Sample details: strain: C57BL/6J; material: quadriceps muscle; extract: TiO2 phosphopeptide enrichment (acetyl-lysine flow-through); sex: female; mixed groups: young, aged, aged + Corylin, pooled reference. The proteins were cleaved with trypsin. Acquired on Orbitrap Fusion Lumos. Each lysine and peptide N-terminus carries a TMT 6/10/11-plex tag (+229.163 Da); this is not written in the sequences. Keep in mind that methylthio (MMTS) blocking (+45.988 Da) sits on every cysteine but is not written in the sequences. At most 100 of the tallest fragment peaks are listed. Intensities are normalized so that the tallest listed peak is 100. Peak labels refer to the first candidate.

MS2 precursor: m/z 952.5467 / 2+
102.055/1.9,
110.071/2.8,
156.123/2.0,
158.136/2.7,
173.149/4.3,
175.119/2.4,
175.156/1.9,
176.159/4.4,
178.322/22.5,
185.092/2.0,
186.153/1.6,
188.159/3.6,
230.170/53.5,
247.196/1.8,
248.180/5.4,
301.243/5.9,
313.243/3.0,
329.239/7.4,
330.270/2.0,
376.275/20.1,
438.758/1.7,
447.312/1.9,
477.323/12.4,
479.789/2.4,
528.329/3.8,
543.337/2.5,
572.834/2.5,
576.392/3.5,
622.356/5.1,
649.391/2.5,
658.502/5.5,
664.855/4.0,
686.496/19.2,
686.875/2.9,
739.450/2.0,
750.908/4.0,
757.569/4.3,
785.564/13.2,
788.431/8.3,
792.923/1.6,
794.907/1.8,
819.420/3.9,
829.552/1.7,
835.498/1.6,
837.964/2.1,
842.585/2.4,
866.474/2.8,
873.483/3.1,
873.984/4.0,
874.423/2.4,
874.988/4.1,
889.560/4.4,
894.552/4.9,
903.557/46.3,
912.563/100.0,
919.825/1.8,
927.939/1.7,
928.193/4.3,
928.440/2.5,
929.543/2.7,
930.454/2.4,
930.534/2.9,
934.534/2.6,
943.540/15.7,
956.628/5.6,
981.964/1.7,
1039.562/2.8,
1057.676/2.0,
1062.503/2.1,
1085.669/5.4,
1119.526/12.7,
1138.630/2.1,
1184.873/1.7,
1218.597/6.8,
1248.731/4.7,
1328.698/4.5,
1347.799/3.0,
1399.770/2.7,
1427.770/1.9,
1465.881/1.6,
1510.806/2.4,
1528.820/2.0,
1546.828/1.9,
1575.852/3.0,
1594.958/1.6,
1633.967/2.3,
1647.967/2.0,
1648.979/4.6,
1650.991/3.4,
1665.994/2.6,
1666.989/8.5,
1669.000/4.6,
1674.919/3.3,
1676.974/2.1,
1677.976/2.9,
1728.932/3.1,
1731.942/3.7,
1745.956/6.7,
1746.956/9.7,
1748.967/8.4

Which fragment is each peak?
y1 +K at 376.275 | y2 +T at 477.323 | y3 +V at 576.392 | y4 +Y[Phospho] at 819.420 | y6 +NE at 1062.503 | y7 +G at 1119.526 | y8 +V at 1218.597 | y9 +K at 1575.852 | y9^2 at 788.431 | b1 +V at 329.239 | b2 +K at 686.496 | b3 +V at 785.564 | b4 +G at 842.585 | b5 +N at 956.628 | b6 +E at 1085.669 | b6^2 at 543.337 | b7 +Y[Phospho] at 1328.698 | b7^2 at 664.855 | b8 +V at 1427.770 | b9 +T at 1528.820 | y5-18 at 930.454 | b9-18 at 1510.806 | a1 at 301.243 | a2 at 658.502 | a3 at 757.569 | a6 at 1057.676 | a8 at 1399.770 | precursor-98^2 at 903.557 | precursor-18^2 at 943.540 | E immonium at 102.055 | cleaved tag at 230.170

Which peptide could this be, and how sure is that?
VKVGNEY[Phospho]VTK (confident)